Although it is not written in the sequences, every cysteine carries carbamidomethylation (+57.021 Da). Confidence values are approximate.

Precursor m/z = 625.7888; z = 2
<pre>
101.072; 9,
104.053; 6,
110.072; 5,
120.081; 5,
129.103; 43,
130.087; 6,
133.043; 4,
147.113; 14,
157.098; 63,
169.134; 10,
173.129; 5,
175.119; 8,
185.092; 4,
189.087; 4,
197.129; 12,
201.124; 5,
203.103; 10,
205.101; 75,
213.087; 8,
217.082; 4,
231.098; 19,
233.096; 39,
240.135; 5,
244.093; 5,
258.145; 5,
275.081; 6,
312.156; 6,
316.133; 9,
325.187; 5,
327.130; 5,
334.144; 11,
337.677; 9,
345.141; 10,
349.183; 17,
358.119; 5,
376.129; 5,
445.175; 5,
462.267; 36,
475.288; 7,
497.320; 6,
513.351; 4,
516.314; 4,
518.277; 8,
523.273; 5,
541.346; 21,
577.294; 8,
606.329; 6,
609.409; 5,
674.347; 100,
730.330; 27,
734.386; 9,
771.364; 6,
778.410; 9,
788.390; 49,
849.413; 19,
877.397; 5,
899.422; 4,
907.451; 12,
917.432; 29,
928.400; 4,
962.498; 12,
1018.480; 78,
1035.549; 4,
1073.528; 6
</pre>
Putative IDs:
1. TMTENPDISSR (high, 99%)
Matched intensity: 59%; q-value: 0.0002; Neutral mass: 1249.563 Da
Annotation:
- 104.053: imm. M
- 173.129: internal-IS-CO
- 175.119: y1
- 185.092: internal-PD-CO
- 201.124: internal-IS
- 203.103: internal-TE-CO
- 205.101: a2
- 213.087: internal-PD
- 231.098: internal-TE
- 233.096: b2
- 244.093: internal-EN
- 316.133: b3-H2O
- 327.130: internal-NPD
- 334.144: b3
- 337.677: y6++
- 345.141: internal-TEN
- 349.183: y3
- 445.175: b4-H2O
- 462.267: y4
- 577.294: y5
- 674.347: y6
- 771.364: y7-NH3
- 788.390: y7
- 899.422: y8-H2O
- 917.432: y8
- 1018.480: y9

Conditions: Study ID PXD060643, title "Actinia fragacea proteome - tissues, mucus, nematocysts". The sample was prepared from Actinia fragacea. Conditions of this sample: extract: SDT buffer protein extract, trypsin digest. Peptides were produced with trypsin as the protease. The fragmentation method was HCD, and the measurements were made on Q Exactive HF.